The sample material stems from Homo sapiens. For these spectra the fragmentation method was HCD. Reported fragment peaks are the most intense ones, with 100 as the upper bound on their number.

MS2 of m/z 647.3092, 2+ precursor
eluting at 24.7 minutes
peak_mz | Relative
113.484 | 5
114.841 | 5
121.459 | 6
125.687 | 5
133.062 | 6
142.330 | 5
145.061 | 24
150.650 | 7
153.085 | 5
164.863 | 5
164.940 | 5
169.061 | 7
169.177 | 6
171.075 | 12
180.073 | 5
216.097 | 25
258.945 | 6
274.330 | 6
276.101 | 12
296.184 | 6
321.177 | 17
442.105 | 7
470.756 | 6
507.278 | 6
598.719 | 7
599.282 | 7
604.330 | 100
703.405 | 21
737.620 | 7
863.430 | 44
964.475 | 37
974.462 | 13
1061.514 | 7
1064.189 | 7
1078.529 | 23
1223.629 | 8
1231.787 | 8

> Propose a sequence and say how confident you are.
SGANTC(+57.02)VPSVSSK
Assignment confidence: high, 99%
Runners-up: none close

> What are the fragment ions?
mz,ion
604.330,y6
863.430,y8
964.475,y9
216.097,b3
145.061,b2
1078.529,y10
703.405,y7
321.177,y3
507.278,y5